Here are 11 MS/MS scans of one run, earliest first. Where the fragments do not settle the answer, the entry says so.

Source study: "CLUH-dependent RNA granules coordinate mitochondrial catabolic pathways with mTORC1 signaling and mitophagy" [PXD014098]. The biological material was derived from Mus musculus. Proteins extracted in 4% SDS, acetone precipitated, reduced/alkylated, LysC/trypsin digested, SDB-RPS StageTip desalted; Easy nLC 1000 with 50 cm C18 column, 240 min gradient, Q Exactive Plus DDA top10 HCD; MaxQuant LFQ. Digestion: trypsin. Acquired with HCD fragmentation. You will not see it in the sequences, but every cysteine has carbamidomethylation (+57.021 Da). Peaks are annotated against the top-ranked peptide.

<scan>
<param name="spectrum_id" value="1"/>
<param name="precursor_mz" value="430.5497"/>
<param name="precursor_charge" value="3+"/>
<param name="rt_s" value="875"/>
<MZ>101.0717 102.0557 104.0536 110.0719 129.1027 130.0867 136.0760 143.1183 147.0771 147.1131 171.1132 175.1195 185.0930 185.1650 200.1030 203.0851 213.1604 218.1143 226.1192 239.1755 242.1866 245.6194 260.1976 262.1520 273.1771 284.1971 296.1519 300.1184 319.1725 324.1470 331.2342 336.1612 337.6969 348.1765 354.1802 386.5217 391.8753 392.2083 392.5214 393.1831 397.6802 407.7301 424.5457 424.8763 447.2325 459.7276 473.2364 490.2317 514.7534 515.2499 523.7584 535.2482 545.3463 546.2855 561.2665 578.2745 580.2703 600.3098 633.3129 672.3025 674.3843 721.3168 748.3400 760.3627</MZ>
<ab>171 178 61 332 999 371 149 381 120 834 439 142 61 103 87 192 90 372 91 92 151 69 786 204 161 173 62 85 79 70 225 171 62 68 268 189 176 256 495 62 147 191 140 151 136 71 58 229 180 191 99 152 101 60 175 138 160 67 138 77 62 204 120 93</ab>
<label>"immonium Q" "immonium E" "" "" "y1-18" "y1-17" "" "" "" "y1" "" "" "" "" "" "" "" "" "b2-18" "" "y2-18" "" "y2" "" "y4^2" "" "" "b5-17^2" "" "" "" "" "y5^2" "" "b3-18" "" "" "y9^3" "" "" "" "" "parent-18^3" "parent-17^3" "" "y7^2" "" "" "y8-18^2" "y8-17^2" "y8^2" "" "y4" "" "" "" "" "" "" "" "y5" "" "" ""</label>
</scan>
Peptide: DKQDEEQ(+0.98)RLK
Assignment confidence: 98%

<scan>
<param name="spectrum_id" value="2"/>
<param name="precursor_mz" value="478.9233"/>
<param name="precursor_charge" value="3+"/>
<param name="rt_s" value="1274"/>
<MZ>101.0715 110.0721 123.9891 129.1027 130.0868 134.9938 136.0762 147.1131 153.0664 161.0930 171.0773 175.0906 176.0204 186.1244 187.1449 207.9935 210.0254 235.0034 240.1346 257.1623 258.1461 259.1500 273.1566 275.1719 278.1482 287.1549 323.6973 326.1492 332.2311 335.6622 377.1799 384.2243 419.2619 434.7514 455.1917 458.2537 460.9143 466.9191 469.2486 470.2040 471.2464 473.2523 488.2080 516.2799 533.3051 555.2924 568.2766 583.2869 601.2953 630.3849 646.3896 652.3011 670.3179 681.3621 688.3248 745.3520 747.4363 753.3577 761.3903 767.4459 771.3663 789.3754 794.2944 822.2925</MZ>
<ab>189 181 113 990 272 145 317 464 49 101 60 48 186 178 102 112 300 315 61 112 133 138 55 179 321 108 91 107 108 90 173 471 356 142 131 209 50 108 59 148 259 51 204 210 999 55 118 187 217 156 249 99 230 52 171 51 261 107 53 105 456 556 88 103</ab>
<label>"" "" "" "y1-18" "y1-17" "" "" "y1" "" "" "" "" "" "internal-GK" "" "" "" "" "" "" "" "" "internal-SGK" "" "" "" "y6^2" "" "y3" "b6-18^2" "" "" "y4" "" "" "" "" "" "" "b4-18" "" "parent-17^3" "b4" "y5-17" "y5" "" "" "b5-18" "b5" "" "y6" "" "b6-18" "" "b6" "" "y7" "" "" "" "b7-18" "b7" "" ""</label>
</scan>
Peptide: Q(+0.98)SRDISTLNSGKK
Assignment confidence: 90%

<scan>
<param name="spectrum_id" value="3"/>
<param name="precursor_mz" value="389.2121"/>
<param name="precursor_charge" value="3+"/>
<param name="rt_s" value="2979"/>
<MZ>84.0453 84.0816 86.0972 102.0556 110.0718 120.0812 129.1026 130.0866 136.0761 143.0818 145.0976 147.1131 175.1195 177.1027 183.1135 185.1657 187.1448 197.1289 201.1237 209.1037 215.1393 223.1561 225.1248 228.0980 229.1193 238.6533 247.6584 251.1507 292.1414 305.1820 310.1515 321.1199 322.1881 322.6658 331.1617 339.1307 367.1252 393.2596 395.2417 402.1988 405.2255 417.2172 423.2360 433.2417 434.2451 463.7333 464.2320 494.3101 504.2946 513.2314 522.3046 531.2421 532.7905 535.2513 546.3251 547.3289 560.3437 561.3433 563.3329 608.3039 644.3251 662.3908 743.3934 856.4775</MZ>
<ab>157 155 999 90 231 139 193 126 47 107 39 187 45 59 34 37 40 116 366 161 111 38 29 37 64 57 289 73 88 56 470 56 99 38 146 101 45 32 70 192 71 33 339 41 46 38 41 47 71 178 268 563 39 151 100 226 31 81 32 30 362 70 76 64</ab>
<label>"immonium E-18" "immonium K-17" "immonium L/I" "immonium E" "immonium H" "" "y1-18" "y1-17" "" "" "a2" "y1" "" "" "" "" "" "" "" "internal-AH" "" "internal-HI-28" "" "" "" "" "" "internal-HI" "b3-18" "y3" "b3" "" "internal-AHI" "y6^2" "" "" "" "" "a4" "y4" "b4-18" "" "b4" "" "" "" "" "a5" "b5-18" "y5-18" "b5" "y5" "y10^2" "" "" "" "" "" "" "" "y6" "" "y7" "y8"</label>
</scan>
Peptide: TAHIVLED(-18.01)GTK
Assignment confidence: 85%

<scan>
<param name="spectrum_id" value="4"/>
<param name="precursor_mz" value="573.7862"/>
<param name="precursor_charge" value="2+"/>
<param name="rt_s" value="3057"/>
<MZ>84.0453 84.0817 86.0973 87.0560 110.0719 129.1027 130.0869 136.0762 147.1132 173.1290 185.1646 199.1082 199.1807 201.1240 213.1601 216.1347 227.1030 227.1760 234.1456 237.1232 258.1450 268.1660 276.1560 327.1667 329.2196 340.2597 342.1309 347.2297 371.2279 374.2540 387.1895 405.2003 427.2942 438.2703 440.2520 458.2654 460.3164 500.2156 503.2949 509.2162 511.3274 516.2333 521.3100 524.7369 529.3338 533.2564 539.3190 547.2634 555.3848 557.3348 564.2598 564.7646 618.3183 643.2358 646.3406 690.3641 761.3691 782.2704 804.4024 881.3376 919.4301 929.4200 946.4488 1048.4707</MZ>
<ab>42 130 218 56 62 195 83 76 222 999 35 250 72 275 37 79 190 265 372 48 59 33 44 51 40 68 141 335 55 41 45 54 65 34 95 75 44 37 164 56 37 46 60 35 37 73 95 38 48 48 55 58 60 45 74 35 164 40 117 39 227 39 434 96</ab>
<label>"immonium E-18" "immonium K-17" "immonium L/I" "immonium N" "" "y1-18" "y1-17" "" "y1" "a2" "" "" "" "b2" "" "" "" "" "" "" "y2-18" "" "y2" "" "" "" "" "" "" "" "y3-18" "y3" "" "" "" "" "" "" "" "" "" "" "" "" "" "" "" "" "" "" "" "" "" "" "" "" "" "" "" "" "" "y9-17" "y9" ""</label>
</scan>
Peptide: ISSVPGNSEEK
Assignment confidence: 25%
Next best: KEQEIEDQK 20%
The evidence is split between these peptides.

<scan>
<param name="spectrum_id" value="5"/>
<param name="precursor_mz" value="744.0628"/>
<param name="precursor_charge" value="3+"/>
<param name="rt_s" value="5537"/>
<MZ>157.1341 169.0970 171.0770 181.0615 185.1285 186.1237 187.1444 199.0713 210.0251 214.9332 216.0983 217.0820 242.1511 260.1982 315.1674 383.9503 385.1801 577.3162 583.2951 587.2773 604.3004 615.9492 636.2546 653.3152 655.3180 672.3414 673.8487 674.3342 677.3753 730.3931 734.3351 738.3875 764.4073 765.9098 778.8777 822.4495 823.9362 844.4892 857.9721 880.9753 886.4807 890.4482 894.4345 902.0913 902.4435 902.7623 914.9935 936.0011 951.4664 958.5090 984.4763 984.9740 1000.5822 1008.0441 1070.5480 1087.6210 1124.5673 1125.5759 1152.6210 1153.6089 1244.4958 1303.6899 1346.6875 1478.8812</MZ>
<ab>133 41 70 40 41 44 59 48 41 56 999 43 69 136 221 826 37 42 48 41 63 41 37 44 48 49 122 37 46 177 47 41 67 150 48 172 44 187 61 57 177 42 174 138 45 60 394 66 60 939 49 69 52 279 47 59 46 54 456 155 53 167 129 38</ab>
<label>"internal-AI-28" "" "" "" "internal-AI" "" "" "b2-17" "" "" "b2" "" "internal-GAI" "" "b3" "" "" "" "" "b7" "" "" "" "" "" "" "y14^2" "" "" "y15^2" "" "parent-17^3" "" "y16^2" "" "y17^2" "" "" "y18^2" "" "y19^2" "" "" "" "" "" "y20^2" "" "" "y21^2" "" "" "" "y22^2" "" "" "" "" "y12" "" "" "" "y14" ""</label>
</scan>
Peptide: TNVSGGAIALGHPLGGSGSRITAH
Assignment confidence: 90%

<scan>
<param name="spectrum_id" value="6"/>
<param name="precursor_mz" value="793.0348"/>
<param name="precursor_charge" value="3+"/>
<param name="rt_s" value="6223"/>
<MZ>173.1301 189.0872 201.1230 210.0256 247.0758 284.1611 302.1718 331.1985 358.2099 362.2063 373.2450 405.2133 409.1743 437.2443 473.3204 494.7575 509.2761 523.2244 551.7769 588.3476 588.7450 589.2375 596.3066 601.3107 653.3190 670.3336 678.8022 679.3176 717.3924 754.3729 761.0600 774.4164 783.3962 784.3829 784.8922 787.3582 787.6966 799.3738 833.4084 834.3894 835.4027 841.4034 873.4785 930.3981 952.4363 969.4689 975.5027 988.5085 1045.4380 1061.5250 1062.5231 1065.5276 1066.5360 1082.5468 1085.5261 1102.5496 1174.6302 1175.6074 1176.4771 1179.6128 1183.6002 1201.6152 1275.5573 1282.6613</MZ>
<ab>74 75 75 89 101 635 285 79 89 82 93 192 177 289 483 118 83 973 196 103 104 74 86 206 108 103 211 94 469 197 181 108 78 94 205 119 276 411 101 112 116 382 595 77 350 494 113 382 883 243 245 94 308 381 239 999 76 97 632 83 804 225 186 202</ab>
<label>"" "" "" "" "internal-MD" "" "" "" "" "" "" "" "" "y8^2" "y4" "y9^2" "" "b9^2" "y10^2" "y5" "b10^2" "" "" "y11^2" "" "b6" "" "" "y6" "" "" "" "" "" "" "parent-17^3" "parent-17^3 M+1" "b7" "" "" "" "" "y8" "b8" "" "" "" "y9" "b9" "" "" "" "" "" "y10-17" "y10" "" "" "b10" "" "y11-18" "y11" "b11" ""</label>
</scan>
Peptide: NQREAAQ(+0.98)MDMVNDGVEDLRGK
Assignment confidence: 65%
Next best: N(+0.98)QREAAQMDMVNDGVEDLRGK 20%; NQ(+0.98)REAAQMDMVNDGVEDLRGK 15%
Too few site-determining ions to place the modification firmly.

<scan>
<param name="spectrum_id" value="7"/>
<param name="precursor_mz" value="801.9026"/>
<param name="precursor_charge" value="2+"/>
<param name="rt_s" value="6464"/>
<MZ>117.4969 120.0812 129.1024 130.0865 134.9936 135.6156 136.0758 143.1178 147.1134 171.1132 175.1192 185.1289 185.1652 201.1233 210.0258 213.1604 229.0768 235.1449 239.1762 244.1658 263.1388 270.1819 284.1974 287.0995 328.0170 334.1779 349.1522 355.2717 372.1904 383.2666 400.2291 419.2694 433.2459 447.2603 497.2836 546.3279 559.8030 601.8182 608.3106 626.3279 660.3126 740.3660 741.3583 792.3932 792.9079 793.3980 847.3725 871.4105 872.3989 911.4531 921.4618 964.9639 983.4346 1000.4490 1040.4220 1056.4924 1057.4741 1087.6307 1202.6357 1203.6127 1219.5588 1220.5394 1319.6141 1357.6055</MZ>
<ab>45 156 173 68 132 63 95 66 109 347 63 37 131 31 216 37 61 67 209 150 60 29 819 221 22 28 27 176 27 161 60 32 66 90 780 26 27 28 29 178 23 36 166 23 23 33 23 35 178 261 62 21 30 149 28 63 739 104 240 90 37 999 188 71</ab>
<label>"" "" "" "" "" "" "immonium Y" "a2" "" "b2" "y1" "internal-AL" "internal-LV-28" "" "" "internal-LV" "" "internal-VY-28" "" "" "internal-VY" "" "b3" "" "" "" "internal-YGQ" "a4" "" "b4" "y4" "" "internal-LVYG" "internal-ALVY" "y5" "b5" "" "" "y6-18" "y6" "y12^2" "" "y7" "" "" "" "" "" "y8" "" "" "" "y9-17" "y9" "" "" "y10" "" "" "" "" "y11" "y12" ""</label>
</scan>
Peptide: VALVYGQMN(+0.98)EPPGAR
Assignment confidence: 98%

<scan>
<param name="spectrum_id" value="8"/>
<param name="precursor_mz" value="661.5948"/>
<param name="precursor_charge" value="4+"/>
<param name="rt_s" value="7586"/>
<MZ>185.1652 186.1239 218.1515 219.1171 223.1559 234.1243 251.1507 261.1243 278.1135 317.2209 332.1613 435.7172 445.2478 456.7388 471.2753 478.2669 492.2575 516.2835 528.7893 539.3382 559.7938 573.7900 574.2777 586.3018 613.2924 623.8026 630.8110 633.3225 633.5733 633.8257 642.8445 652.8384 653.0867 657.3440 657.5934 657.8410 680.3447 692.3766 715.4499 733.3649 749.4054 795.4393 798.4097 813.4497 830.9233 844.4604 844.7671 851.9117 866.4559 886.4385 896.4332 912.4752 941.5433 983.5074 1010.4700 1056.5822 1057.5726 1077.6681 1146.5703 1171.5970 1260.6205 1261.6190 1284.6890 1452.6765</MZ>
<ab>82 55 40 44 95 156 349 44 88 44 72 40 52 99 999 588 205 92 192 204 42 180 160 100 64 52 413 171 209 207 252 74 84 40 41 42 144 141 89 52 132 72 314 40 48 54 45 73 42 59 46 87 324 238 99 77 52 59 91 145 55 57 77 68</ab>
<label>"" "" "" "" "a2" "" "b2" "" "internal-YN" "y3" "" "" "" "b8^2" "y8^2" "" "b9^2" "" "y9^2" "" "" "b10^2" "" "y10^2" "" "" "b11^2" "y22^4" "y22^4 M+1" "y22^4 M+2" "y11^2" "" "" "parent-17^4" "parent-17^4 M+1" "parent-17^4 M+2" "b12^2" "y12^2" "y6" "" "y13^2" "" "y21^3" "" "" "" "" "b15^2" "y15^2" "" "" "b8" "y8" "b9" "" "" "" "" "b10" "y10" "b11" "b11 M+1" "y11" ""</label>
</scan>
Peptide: LHGVRDYAAYNVLDDPELRQ(+0.98)GIK
Assignment confidence: 95%

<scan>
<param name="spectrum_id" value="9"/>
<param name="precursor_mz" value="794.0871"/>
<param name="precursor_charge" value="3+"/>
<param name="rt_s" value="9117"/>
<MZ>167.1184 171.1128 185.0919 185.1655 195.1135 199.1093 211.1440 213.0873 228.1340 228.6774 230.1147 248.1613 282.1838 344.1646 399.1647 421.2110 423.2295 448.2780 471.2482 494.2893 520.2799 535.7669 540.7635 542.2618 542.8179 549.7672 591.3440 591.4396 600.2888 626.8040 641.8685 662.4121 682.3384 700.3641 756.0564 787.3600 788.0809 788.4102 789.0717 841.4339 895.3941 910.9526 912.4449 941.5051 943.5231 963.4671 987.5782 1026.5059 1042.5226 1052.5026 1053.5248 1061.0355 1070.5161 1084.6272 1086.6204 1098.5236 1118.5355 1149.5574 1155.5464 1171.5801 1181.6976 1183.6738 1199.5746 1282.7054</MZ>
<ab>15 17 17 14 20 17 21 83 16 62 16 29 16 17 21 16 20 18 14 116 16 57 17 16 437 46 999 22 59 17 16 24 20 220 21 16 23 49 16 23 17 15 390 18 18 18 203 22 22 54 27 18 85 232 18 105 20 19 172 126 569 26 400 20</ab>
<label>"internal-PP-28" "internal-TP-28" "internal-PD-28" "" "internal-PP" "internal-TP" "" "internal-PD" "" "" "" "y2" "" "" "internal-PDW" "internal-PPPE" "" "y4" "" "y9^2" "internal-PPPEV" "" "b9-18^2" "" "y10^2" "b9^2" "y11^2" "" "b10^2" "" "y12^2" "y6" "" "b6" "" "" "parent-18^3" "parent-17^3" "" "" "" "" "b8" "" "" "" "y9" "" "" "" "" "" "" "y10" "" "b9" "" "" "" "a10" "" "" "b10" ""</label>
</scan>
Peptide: VREVSQ(+0.98)PDWTPPPEVTLSLTK
Assignment confidence: 85%

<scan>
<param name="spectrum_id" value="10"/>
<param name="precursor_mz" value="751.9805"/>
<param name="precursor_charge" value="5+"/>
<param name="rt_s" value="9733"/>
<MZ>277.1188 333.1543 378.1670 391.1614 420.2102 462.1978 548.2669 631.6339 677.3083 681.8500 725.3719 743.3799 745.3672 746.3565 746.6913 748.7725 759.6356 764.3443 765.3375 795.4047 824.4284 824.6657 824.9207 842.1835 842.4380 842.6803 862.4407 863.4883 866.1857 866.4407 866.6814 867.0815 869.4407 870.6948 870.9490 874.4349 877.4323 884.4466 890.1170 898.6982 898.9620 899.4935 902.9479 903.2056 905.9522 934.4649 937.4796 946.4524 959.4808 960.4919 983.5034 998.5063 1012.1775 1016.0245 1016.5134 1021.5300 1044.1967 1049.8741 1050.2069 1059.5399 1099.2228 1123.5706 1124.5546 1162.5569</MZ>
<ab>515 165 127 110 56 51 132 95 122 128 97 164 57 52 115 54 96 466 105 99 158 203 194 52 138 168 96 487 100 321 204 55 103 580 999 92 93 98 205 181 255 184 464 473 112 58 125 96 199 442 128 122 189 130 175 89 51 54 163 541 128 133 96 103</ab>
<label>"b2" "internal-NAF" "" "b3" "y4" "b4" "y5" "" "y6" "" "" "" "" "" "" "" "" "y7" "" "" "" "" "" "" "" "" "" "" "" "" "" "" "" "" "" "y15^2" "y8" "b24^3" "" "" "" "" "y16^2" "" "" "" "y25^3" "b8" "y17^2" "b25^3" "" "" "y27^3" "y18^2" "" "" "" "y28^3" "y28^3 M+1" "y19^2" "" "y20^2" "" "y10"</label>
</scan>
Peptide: FENAFLSHVISQHQSLLGNIRSDGK(+100.02)ISEQSDAK
Assignment confidence: 60%

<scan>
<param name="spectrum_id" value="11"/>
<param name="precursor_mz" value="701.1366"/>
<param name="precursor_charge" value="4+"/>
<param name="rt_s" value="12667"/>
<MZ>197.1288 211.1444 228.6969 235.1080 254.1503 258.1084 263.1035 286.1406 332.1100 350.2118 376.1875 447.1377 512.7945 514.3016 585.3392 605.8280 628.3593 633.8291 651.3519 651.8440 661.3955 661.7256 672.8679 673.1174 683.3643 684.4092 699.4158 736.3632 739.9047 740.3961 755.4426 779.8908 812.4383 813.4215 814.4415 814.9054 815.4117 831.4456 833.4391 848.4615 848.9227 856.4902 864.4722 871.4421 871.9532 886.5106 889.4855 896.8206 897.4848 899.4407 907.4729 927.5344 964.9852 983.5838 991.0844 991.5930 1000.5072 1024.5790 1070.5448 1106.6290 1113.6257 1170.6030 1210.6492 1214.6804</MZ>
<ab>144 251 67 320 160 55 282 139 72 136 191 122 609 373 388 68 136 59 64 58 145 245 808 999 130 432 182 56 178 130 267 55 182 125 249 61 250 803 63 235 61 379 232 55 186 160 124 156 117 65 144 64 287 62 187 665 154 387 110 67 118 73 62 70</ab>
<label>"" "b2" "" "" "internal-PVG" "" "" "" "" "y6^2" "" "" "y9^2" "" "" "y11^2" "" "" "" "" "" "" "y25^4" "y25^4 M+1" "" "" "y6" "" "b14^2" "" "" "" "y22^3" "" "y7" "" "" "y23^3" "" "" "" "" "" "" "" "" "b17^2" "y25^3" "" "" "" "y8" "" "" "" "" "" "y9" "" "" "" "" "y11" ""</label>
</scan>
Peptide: IPVGPETLGRIMN(+0.98)VIGEPIDERGPIK
Assignment confidence: 70%